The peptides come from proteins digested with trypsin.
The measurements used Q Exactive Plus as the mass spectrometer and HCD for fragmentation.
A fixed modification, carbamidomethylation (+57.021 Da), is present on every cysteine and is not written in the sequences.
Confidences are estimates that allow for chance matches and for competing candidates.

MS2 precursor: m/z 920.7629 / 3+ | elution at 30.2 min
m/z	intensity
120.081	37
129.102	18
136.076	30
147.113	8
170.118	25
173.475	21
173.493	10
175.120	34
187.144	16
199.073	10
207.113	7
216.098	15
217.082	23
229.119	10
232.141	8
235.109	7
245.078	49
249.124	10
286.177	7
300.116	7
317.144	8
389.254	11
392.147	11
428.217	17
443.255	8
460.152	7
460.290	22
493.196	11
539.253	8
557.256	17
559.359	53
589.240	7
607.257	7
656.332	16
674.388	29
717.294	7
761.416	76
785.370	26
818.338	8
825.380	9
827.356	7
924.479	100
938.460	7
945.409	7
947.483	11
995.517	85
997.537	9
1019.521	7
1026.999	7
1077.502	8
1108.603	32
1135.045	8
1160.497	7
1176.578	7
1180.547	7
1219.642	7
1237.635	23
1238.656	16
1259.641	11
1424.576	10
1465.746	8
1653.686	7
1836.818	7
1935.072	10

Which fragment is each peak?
{"175.12": "y1 +R", "389.25": "y2 +K[+86.0368]", "460.29": "y3 +A", "559.36": "y4 +V", "674.39": "y5 +D", "761.42": "y6 +S", "924.48": "y7 +Y", "995.52": "y8 +A", "1108.60": "y9 +I", "1237.64": "y10 +E", "1465.75": "y12 +EV", "1027.00": "y17²⁺", "245.08": "b2 +DE", "392.15": "b3 +F", "493.20": "b4 +T", "1424.58": "b12", "1836.82": "b16", "443.26": "y3-NH3", "1219.64": "y10-H2O", "938.46": "y16-NH3²⁺", "818.34": "b14-NH3²⁺", "217.08": "a2", "207.11": "internal AY-CO", "216.10": "internal TN", "229.12": "internal EV", "235.11": "internal AY", "249.12": "internal FT", "286.18": "internal AK[+86.0368]", "428.22": "internal PSDK", "460.15": "internal CPSD", "557.26": "internal PSDKE", "656.33": "internal PSDKEV", "120.08": "immonium F", "136.08": "immonium Y"}

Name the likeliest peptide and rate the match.
DEFTNTCPSDKEVEIAYSDVAK[+86.0368]R (90%)

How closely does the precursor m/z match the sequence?
We calculate m/z 920.7605, so the error is +2.6 ppm.